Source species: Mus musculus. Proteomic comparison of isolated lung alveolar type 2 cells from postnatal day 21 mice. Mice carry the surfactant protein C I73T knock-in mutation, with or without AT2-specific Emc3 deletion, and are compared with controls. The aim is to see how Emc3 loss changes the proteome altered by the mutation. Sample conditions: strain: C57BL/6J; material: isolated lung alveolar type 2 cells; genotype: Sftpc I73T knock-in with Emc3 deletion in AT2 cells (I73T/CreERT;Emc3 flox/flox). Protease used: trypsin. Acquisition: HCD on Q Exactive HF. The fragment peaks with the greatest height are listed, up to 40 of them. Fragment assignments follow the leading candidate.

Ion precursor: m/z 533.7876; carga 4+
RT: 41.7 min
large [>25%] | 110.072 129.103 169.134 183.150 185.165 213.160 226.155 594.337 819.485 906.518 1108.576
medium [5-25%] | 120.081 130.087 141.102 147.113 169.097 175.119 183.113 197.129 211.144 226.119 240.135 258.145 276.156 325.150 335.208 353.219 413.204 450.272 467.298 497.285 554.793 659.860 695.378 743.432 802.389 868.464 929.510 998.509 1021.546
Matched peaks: 147.113 [y1] | 276.156 [y2] | 802.389 [y6] | 998.509 [y8] | 258.145 [b2] | 129.103 [y1-18] | 130.087 [y1-17] | 240.135 [b2-18] | 353.219 [b3-18] | 450.272 [b4-18] | 110.072 [H immonium]
Leading candidate: EKLPQPVQVDPVTHC(cam)KEK (90%)
Molecular formula: C93H154N26O29S
Precursor error: +5.5 ppm
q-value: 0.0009
Source protein: Integrin beta-1 (Itgb1, P09055)
Species: Mus musculus
Measured neutral mass: 2131.121 Da
Apparently also in the isolation window: IVAPISDSPKPPPQR [z=3] - 175.119 [y1] | 213.160 [b2] | 497.285 [y4] | 594.337 [y5] | 819.485 [y7] | 906.518 [y8] | 1021.546 [y9] | 1108.576 [y10]